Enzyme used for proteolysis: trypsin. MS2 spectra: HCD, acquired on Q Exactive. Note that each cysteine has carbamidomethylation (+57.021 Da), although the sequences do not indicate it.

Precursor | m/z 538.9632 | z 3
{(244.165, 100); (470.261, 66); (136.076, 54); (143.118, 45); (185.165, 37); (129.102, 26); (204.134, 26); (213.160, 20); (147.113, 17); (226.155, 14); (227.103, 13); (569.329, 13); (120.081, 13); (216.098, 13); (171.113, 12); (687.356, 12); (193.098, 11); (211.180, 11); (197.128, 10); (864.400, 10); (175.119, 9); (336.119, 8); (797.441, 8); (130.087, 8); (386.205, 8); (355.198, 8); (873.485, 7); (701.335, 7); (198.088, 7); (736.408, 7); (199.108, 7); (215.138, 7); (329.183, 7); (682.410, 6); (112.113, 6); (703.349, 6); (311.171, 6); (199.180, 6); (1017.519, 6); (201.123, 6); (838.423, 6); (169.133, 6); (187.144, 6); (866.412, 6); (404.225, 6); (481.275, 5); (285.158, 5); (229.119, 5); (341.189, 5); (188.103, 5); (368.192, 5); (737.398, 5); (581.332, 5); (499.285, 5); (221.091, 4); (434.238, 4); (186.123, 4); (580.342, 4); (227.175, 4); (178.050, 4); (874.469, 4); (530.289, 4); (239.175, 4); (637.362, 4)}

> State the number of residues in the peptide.
It has 15 residues.

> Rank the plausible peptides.
GINTLVGYDLVPEPK (99%)

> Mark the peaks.
y1-H2O 129.102
y1-NH3 130.087
imm Y 136.076
a2 143.118
y1 147.113
internal-VP-CO 169.133
b2 171.113
internal-LV-CO 185.165
internal-TL-CO 187.144
internal-NT-CO 188.103
internal-GY-CO 193.098
internal-VP 197.128
internal-NT-H2O 198.088
internal-PE-CO 199.108
internal-DL-CO 201.123
internal-LV 213.160
internal-TL 215.138
internal-NT 216.098
internal-GY 221.091
y2-H2O 226.155
internal-PE 227.103
internal-DL 229.119
y2 244.165
b3 285.158
internal-INT-H2O 311.171
internal-INT 329.183
internal-GYD 336.119
y3-H2O 355.198
b4-H2O 368.192
b4 386.205
y4 470.261
b5-H2O 481.275
b5 499.285
y5 569.329
b6-H2O 580.342
b6-NH3 581.332
b7-H2O 637.362
y6 682.410
y7 797.441
y9 1017.519

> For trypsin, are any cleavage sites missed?
Zero missed sites.

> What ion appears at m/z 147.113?
Peak at m/z 147.113, assigned y1: the last residue (K), charge 1+.